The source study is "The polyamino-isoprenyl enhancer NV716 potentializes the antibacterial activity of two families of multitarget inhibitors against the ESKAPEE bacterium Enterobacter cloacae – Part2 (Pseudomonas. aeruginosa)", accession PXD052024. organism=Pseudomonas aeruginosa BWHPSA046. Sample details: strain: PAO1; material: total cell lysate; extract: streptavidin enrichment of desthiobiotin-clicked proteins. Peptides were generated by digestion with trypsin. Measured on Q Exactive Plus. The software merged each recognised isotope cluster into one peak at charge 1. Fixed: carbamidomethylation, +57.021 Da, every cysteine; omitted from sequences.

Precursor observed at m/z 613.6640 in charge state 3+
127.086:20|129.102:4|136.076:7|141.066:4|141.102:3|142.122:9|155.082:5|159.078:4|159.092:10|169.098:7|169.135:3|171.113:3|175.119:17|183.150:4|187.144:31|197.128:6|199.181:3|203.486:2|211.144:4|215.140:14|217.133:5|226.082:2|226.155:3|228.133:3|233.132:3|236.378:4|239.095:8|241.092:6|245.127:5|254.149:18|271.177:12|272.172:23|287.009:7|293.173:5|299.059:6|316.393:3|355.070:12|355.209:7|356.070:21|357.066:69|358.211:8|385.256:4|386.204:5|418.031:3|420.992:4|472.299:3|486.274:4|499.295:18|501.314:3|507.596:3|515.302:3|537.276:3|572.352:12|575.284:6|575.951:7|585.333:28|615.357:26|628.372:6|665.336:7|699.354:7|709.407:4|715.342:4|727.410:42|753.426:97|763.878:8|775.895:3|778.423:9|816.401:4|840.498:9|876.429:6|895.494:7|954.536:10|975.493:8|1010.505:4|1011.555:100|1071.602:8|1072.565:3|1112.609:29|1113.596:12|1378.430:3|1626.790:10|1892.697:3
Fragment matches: y1 at 175.119 | y5 at 585.333 | y5(2+) at 293.173 | y7 at 753.426 | b2 at 271.177 | b4 at 515.302 | b5 at 628.372 | y14-18(2+) at 775.895 | b2-17 at 254.149 | b2-18(2+) at 127.086 | internal PFL at 358.211 | internal PFLQ at 486.274 | internal PFLQND at 715.342
Candidates:
1) VK(carb)PFLQNDTPAPAIER, 0.35
Measured neutral mass: 1837.970 Da